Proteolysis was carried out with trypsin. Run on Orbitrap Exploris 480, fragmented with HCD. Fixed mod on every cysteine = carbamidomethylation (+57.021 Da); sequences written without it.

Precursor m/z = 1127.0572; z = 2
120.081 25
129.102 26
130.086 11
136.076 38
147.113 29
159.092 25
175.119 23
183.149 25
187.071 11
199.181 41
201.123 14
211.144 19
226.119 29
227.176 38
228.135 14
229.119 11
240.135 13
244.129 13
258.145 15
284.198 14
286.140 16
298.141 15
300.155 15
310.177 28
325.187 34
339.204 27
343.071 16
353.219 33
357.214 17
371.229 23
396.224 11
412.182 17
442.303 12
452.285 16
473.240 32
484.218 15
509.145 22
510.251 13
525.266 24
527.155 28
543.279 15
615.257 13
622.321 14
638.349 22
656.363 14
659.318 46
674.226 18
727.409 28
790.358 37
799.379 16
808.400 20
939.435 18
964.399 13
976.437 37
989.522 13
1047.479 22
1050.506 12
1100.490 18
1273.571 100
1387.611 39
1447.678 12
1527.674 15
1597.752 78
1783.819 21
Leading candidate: LLGSVGEPINPEAWMWYYK, probability 0.99
Modified residues: none | Precursor error: +1.0 ppm | Intensity explained: 72% | Bonds covered: 14 of 18 | Order not fixed by the main ion series: G6-E7, P8-I9, P11-E12
Assigned peaks:
* 129.102 = y1-H2O
* 130.086 = y1-NH3
* 136.076 = immonium Y
* 147.113 = y1
* 159.092 = immonium W
* 183.149 = int PI-CO
* 187.071 = int GE
* 199.181 = a2
* 211.144 = int PI
* 226.119 = int GSV-H2O
* 227.176 = b2
* 228.135 = int IN
* 240.135 = int LGS-H2O
* 244.129 = int GSV
* 258.145 = int LGS
* 284.198 = b3
* 286.140 = int VGE
* 298.141 = int PEA
* 310.177 = y2
* 325.187 = int PIN
* 353.219 = b4-H2O
* 357.214 = int LGSV
* 371.229 = b4
* 412.182 = int NPEA
* 452.285 = b5-H2O
* 473.240 = y3
* 484.218 = int PEAW
* 615.257 = int PEAWM
* 622.321 = int PINPEA
* 638.349 = b7-H2O
* 656.363 = b7
* 659.318 = y4
* 790.358 = y5
* 799.379 = y12²⁺
* 976.437 = y6
* 1047.479 = y7
* 1273.571 = y9
* 1387.611 = y10
* 1597.752 = y12
* 1783.819 = y14